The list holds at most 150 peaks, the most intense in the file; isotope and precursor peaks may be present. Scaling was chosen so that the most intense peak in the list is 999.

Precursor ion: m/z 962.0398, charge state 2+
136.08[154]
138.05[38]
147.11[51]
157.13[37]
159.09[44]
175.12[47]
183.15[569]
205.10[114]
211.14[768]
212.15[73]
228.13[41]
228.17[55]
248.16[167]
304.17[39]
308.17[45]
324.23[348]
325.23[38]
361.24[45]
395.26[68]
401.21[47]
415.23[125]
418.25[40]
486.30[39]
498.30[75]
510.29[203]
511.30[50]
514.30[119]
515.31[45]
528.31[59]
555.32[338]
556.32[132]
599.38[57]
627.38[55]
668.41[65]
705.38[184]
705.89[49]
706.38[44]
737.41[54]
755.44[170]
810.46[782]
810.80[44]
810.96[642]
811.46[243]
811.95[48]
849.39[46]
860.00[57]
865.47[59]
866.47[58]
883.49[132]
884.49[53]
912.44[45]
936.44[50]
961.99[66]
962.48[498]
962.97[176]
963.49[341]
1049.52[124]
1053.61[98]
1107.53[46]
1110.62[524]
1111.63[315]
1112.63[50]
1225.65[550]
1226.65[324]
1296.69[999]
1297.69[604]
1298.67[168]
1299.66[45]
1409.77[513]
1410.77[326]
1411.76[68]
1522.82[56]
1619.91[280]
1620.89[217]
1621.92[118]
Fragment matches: 147.11 [y_1], 248.16 [y_2], 361.24 [y_3], 498.30 [y_4], 555.32 [y_5], 668.41 [y_6], 755.44 [y_7], 883.49 [y_8], 1053.61 [y_10], 1110.62 [y_11], 1225.65 [y_12], 1296.69 [y_13], 1409.77 [y_14], 705.38 [y_14^2+], 1619.91 [y_16], 810.46 [y_16^2+], 860.00 [y_17^2+], 205.10 [b_2], 304.17 [b_3], 401.21 [b_4], 514.30 [b_5], 627.38 [b_6], 486.30 [a_5], 183.15 [internal PI-CO], 211.14 [internal PI], 228.13 [internal GGI], 308.17 [internal IGH], 324.23 [internal PII], 395.26 [internal PIIA], 510.29 [internal PIIAD], 212.15 [internal PI isotope], 325.23 [internal PII isotope], 511.30 [internal PIIAD isotope], 515.31 [b_5 isotope], 556.32 [y_5 isotope], 705.89 [y_14^2+ isotope], 706.38 [y_14^2+ 2nd isotope], 810.96 [y_16^2+ isotope], 811.46 [y_16^2+ 2nd isotope], 811.95 [y_16^2+ 3rd isotope], 884.49 [y_8 isotope], 1111.63 [y_11 isotope], 1112.63 [y_11 2nd isotope], 1226.65 [y_12 isotope], 1297.69 [y_13 isotope], 1410.77 [y_14 isotope]
Possible identities:
  FGVPIIADGGIQSIGHITK - 0.99
Modifications: none
Molecular formula: C88H143N23O25
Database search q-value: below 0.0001
Organism: Nasonia vitripennis
Precursor neutral mass: 1922.065 Da
Stretches of unproven order: F1-G2, G10-I11

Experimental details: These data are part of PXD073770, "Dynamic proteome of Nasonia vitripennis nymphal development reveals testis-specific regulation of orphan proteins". Sample from Nasonia vitripennis. The digesting enzyme was trypsin. Run on Q Exactive HF.